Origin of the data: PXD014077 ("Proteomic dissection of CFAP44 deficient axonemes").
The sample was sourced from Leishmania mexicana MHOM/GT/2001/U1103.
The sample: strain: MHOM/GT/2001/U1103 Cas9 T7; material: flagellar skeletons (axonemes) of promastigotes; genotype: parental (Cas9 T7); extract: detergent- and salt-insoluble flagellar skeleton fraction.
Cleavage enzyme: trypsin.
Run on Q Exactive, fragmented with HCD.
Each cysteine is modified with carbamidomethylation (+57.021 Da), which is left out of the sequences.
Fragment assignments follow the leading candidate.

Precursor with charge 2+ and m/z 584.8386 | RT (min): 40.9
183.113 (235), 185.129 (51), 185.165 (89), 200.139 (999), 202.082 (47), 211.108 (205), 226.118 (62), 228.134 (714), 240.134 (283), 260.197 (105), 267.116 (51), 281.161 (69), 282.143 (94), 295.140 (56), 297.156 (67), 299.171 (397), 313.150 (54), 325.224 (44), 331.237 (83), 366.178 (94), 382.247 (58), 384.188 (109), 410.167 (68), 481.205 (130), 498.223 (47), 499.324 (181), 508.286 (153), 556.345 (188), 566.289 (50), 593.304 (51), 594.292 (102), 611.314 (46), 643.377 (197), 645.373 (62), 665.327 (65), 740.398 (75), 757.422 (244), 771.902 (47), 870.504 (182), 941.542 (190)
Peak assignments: y2 +LK 260.197; y3 +A 331.237; y5 +PA 499.324; y6 +G 556.345; y7 +S 643.377; y8 +N 757.422; y9 +L 870.504; y10 +A 941.542; b2 +NL 228.134; b3 +A 299.171; y8-NH3 740.398; b2-NH3 211.108; b3-H2O 281.161; b3-NH3 282.143; b5-H2O 508.286; a2 200.139; internal-LA 185.129; internal-NS 202.082; internal-GPA 226.118; internal-PAA 240.134; internal-GPAA 297.156; internal-SGPA 313.150
Possible peptides:
1. NLALNSGPAALK: 99%
Modifications: none
Chemical formula: C51H89N15O16
Monoisotopic mass: 1167.6612 Da
Precursor mass error: +1.3 ppm
Matched intensity: 77%
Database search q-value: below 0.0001
Protein: Paraflagellar rod component (LMXM_36_4230, E9ATK7)
Residues: 757-768
Order not fixed by the main ion series: N1-L2, P8-A9, L11-K12